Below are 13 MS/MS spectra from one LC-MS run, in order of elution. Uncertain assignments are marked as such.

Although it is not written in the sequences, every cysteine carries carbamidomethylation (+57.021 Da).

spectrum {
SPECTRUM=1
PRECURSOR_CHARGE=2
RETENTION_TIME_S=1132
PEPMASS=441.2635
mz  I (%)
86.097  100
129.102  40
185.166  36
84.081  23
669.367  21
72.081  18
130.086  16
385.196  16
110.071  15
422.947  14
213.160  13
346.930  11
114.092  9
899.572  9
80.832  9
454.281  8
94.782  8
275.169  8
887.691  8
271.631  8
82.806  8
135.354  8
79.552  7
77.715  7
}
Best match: IVNTHGIK
Match confidence: highly likely
Alternative assignments: none in contention
Identified fragments: {"72.081": "V immonium", "84.081": "K-NH3 immonium", "86.097": "L/I immonium", "110.071": "H immonium", "129.102": "y1-H2O", "130.086": "y1-NH3", "185.166": "a2", "213.160": "b2", "454.281": "y4", "669.367": "y6"}

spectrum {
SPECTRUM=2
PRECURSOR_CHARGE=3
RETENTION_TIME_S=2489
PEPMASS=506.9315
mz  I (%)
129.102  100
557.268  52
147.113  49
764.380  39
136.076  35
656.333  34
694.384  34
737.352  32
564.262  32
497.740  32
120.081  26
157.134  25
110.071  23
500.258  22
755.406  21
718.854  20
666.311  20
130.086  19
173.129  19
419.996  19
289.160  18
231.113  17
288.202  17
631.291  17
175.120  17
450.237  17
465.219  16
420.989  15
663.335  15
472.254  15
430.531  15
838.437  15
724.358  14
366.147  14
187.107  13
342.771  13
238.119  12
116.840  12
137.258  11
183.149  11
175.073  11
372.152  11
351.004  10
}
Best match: LRDGDVVTVDGTSGK
Match confidence: highly likely
Alternative assignments: none in contention
Identified fragments: {"129.102": "y1-H2O", "130.086": "y1-NH3", "147.113": "y1", "187.107": "y2-NH3", "557.268": "b5", "564.262": "y6", "656.333": "b6", "663.335": "y7", "755.406": "b7", "764.380": "y8", "838.437": "b8-H2O"}

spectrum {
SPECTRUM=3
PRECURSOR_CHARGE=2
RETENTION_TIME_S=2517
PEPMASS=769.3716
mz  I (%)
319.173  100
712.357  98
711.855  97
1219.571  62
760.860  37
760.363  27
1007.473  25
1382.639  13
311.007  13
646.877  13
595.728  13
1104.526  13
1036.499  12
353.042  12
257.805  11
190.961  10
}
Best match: DGQNVTAYRVDGSR
Match confidence: about even
Alternative assignments: none in contention
Identified fragments: {"319.173": "y3", "711.855": "y13^2", "712.357": "y13^2 isotope", "760.363": "parent-H2O^2", "760.860": "parent-NH3^2", "1007.473": "y9-NH3", "1104.526": "b10", "1219.571": "b11"}

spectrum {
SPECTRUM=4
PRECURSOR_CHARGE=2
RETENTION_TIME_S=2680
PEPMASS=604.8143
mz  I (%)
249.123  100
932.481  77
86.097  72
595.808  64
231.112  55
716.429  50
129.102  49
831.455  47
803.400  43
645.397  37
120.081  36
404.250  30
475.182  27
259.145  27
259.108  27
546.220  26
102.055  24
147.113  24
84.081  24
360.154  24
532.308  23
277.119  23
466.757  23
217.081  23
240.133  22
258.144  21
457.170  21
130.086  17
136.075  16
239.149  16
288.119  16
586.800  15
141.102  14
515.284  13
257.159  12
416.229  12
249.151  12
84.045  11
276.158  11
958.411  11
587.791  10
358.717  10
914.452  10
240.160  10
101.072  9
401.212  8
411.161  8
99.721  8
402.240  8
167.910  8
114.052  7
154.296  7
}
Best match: EFTDALQKEK
Match confidence: almost certain
Alternative assignments: none in contention
Identified fragments: {"84.045": "E-H2O immonium", "84.081": "K-NH3 immonium", "86.097": "L/I immonium", "101.072": "Q immonium", "102.055": "a1", "120.081": "F immonium", "129.102": "y1-H2O", "130.086": "y1-NH3", "147.113": "y1", "217.081": "internal TD", "249.123": "a2", "257.159": "internal QK", "258.144": "y2-H2O", "259.108": "b2-H2O", "276.158": "y2", "277.119": "b2", "288.119": "internal TDA", "358.717": "y6^2", "360.154": "b3-H2O", "404.250": "y3", "416.229": "y7^2", "466.757": "y8^2", "475.182": "b4-H2O", "515.284": "y4-NH3", "532.308": "y4", "546.220": "b5-H2O", "595.808": "parent-H2O^2", "645.397": "y5", "716.429": "y6", "831.455": "y7"}

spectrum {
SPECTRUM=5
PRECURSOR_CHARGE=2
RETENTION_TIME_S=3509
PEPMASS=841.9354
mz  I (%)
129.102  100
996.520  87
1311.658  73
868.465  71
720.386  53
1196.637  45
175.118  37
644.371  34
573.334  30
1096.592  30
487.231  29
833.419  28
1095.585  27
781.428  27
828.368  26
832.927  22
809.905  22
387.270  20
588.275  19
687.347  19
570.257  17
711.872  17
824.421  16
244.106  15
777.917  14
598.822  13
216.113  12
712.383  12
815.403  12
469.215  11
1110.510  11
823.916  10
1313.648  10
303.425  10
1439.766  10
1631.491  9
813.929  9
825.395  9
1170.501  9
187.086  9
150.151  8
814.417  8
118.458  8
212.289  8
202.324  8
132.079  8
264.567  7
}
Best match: GWKDTVQSHAGEVIR
Match confidence: almost certain
Alternative assignments: none in contention
Identified fragments: {"175.118": "y1", "216.113": "a2", "244.106": "b2", "387.270": "y3", "469.215": "b4-H2O", "487.231": "b4", "573.334": "y5", "588.275": "b5", "598.822": "y11^2", "644.371": "y6", "687.347": "b6", "711.872": "y13-NH3^2", "720.386": "y13^2", "781.428": "y7", "815.403": "b7", "832.927": "parent-H2O^2", "833.419": "parent-NH3^2", "868.465": "y8", "996.520": "y9", "1095.585": "y10", "1096.592": "y10 isotope", "1196.637": "y11", "1311.658": "y12", "1439.766": "y13"}

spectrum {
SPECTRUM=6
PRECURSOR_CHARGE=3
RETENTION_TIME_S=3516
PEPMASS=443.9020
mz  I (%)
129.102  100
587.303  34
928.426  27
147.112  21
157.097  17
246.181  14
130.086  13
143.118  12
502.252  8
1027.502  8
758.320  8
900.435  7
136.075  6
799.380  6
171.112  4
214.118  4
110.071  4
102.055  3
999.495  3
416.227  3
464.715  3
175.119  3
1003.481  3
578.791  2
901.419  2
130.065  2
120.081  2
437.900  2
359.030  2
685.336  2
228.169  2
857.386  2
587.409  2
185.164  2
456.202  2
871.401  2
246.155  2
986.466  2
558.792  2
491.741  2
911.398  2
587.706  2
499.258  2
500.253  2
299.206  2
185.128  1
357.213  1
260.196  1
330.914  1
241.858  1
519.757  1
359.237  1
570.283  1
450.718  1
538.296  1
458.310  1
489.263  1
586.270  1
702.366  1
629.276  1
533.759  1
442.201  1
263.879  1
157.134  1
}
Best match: GVGLGDRWNEVK
Match confidence: almost certain
Alternative assignments: none in contention
Identified fragments: {"102.055": "E immonium", "129.102": "a2", "130.086": "y1-NH3", "143.118": "internal GL-CO", "147.112": "y1", "157.097": "b2", "171.112": "internal GL", "214.118": "b3", "228.169": "y2-H2O", "246.181": "y2", "357.213": "y3-H2O", "416.227": "y6^2", "437.900": "parent-H2O^3", "489.263": "y4", "502.252": "y8^2", "533.759": "b10-H2O^2", "558.792": "y9^2", "578.791": "y10-NH3^2", "586.270": "internal RWNE", "587.303": "y10^2", "986.466": "y8-NH3"}

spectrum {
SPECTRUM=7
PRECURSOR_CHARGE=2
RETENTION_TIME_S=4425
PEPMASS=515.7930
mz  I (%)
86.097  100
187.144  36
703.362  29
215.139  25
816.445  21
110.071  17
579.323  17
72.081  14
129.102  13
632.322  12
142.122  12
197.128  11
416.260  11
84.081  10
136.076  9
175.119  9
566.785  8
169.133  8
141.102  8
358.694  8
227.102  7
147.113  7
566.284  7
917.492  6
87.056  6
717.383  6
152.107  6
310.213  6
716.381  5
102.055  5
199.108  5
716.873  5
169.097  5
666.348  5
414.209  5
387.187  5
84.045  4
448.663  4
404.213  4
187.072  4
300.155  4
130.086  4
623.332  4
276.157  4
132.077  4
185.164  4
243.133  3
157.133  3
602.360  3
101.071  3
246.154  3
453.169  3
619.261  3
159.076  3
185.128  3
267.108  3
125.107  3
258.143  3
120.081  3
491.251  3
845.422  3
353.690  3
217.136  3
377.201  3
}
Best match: LTIADLQEK
Match confidence: almost certain
Alternative assignments: none in contention
Identified fragments: {"84.045": "E-H2O immonium", "84.081": "K-NH3 immonium", "86.097": "L/I immonium", "101.071": "Q immonium", "102.055": "E immonium", "129.102": "y1-H2O", "130.086": "y1-NH3", "147.113": "y1", "157.133": "internal IA-CO", "159.076": "internal AD-CO", "185.128": "internal IA", "187.072": "internal AD", "187.144": "a2", "197.128": "b2-H2O", "215.139": "b2", "258.143": "y2-H2O", "276.157": "y2", "300.155": "internal IAD", "310.213": "b3-H2O", "387.187": "y3-NH3", "404.213": "y3", "632.322": "y5", "703.362": "y6", "816.445": "y7", "917.492": "y8"}

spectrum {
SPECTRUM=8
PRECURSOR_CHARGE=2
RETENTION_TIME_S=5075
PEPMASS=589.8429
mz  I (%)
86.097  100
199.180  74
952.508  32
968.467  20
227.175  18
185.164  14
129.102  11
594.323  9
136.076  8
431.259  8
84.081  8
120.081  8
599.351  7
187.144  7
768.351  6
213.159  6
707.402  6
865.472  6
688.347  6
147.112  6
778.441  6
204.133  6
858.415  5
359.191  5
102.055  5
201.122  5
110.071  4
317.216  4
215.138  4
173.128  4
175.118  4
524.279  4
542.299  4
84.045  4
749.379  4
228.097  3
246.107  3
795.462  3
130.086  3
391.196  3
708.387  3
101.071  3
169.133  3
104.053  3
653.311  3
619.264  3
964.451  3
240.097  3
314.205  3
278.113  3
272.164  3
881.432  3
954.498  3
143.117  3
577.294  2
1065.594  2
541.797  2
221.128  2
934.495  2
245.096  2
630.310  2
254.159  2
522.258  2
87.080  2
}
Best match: LISSALYNIGK
Match confidence: almost certain
Alternative assignments: none in contention
Identified fragments: {"84.081": "K-NH3 immonium", "86.097": "L/I immonium", "129.102": "y1-H2O", "130.086": "y1-NH3", "136.076": "Y immonium", "147.112": "y1", "173.128": "internal IS-CO", "199.180": "a2", "201.122": "internal IS", "204.133": "y2", "227.175": "b2", "228.097": "internal SSA-H2O", "246.107": "internal SSA", "278.113": "internal YN", "314.205": "b3", "317.216": "y3", "359.191": "internal ISSA", "391.196": "internal LYN", "431.259": "y4", "577.294": "y5-NH3", "594.323": "y5", "707.402": "y6", "778.441": "y7", "865.472": "y8", "934.495": "y9-H2O", "952.508": "y9", "1065.594": "y10"}
Likely also present: LVSLDEYVSR, 2+, precursor 590.81. Ions: y1 175.118, b2 213.159, y4 524.279, y6 768.351, y7 881.432, y8 968.467

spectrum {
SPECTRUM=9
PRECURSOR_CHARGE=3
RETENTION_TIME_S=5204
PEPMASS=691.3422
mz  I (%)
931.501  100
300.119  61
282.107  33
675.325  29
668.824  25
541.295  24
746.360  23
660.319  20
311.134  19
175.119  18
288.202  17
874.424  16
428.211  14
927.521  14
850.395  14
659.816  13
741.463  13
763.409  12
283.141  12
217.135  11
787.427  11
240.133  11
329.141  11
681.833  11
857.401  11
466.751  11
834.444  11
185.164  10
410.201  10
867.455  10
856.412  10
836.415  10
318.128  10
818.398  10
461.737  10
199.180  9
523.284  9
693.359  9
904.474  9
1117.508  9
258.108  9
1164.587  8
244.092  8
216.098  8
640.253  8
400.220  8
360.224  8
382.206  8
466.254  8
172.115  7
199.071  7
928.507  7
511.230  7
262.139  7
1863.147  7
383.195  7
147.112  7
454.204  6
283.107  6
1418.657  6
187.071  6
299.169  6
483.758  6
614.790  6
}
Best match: EGAAVIISDVNEQAGEEAAAK
Match confidence: almost certain
Alternative assignments: none in contention
Identified fragments: {"147.112": "y1", "187.071": "b2", "258.108": "b3", "299.169": "internal GAAV", "311.134": "b4-H2O", "329.141": "b4", "360.224": "y4", "400.220": "a5", "410.201": "b5-H2O", "428.211": "b5", "523.284": "b6-H2O", "541.295": "b6", "675.325": "y7", "746.360": "y8", "856.412": "y9-H2O", "857.401": "y9-NH3", "874.424": "y9", "1117.508": "y11", "1418.657": "y14"}

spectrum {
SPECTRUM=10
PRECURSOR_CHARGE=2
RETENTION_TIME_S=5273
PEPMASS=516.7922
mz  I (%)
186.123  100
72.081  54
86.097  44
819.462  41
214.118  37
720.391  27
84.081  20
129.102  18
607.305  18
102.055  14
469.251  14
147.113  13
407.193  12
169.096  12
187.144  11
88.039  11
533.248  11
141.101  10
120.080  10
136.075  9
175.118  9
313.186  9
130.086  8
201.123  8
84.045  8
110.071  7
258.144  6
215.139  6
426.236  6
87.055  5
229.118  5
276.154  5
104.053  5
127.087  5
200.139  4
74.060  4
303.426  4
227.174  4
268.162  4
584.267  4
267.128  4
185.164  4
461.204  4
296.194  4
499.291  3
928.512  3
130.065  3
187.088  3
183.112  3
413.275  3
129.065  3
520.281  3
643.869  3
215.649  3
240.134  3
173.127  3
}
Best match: NVVLSLMEK
Match confidence: almost certain
Alternative assignments: none in contention
Identified fragments: {"72.081": "V immonium", "84.045": "E-H2O immonium", "84.081": "K-NH3 immonium", "86.097": "L/I immonium", "87.055": "a1", "102.055": "E immonium", "104.053": "M immonium", "129.102": "y1-H2O", "130.086": "y1-NH3", "147.113": "y1", "173.127": "internal LS-CO", "183.112": "internal LS-H2O", "186.123": "a2", "201.123": "internal LS", "214.118": "b2", "258.144": "y2-H2O", "276.154": "y2", "313.186": "b3", "407.193": "y3", "413.275": "internal VLSL", "461.204": "internal SLME", "520.281": "y4", "607.305": "y5", "720.391": "y6", "819.462": "y7"}

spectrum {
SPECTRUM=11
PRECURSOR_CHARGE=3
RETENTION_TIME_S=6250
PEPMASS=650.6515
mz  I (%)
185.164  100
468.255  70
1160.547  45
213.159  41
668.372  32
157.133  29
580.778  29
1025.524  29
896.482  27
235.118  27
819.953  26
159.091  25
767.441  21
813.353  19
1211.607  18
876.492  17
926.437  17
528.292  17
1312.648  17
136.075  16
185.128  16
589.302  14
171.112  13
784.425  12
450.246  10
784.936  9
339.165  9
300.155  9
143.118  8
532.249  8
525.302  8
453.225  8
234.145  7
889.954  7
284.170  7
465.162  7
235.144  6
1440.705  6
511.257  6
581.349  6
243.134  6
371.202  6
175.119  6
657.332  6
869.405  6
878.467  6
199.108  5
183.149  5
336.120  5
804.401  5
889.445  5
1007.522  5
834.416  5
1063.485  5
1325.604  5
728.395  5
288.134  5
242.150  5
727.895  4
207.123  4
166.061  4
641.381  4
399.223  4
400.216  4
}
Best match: IVEDYGIPHISTGDMFR
Match confidence: highly likely
Alternative assignments: none in contention
Identified fragments: {"136.075": "Y immonium", "175.119": "y1", "185.164": "a2", "213.159": "b2", "336.120": "internal DYG", "453.225": "y3", "465.162": "internal EDYG", "532.249": "y9^2", "580.778": "y10^2", "813.353": "y7", "869.405": "y15^2", "926.437": "y8", "1063.485": "y9", "1160.547": "y10", "1312.648": "y12-H2O"}

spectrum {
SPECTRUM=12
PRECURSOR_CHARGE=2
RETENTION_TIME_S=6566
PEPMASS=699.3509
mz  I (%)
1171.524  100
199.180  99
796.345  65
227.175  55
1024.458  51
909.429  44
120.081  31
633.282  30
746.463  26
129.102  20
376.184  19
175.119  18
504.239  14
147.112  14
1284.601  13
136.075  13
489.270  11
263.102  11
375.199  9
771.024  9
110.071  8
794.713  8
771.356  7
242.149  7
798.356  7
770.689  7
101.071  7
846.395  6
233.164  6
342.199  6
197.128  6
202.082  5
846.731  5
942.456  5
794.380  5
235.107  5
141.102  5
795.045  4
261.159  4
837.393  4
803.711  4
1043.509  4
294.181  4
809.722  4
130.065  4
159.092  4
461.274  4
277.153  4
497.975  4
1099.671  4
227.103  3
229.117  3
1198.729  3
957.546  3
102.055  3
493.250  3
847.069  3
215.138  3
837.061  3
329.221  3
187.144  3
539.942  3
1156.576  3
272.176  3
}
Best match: ILFDLYEEAER
Match confidence: almost certain
Alternative assignments: none in contention
Identified fragments: {"102.055": "E immonium", "120.081": "F immonium", "136.075": "Y immonium", "175.119": "y1", "199.180": "a2", "227.175": "b2", "229.117": "internal DL", "233.164": "internal LF-CO", "235.107": "internal FD-CO", "261.159": "internal LF", "263.102": "internal FD", "277.153": "internal LY", "375.199": "y3", "376.184": "internal LFD", "461.274": "a4", "489.270": "b4", "504.239": "y4", "633.282": "y5", "796.345": "y6", "909.429": "y7", "1024.458": "y8", "1171.524": "y9", "1284.601": "y10"}

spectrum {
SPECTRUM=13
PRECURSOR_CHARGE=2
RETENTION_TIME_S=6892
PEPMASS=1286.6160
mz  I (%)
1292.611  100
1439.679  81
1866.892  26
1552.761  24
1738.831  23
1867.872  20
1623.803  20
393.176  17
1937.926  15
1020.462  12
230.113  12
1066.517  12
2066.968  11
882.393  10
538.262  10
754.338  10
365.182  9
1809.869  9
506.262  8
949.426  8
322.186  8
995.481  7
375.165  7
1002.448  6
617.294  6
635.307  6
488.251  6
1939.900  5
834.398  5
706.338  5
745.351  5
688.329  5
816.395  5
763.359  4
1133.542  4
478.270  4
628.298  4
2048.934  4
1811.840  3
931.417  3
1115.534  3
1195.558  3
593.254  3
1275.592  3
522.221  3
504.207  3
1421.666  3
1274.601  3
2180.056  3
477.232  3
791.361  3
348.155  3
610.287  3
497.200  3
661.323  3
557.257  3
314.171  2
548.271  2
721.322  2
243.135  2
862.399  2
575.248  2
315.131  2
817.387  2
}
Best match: SAAYIEAGADAIFPEALQSESEFR
Match confidence: almost certain
Alternative assignments: none in contention
Identified fragments: {"230.113": "b3", "243.135": "internal IE", "314.171": "internal IEA", "315.131": "internal AGAD", "322.186": "y2", "365.182": "a4", "375.165": "b4-H2O", "393.176": "b4", "477.232": "internal AYIE", "488.251": "b5-H2O", "506.262": "b5", "538.262": "y4", "617.294": "b6-H2O", "635.307": "b6", "688.329": "b7-H2O", "706.338": "b7", "745.351": "b8-H2O", "754.338": "y6", "763.359": "b8", "816.395": "b9-H2O", "834.398": "b9", "882.393": "y7", "931.417": "b10-H2O", "949.426": "b10", "995.481": "y8", "1002.448": "b11-H2O", "1020.462": "b11", "1066.517": "y9", "1115.534": "b12-H2O", "1133.542": "b12", "1195.558": "y10", "1274.601": "y11-H2O", "1275.592": "y11-NH3", "1292.611": "y11", "1421.666": "y12-H2O", "1439.679": "y12", "1552.761": "y13", "1623.803": "y14", "1738.831": "y15", "1809.869": "y16", "1866.892": "y17", "1937.926": "y18", "2048.934": "y19-H2O", "2066.968": "y19", "2180.056": "y20"}

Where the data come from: Source organism: Bacillus atrophaeus ATCC 9372. The digesting enzyme was trypsin. The peptides were measured on Q Exactive HF.